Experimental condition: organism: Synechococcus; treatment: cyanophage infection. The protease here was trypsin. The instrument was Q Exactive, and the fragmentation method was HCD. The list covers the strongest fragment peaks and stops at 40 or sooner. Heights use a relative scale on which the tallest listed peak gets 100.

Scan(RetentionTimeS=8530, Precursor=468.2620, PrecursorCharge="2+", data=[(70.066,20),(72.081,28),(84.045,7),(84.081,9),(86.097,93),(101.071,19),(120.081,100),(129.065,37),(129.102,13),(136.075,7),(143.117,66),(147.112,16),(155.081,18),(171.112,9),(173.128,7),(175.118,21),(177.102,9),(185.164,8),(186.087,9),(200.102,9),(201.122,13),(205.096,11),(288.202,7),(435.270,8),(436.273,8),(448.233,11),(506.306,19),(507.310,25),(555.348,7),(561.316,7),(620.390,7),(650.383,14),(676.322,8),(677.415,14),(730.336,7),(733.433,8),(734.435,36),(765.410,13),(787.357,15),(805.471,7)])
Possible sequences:
1) (+57.02)-LDGYGLLK | fair
Observed mass: 934.509 Da
Ions assigned: 84.08 imm(K-NH3) | 86.10 imm(L/I) | 129.10 y1-H2O | 136.08 imm(Y) | 143.12 a1 | 147.11 y1 | 171.11 b1 | 650.38 y6 | 676.32 b6 | 765.41 y7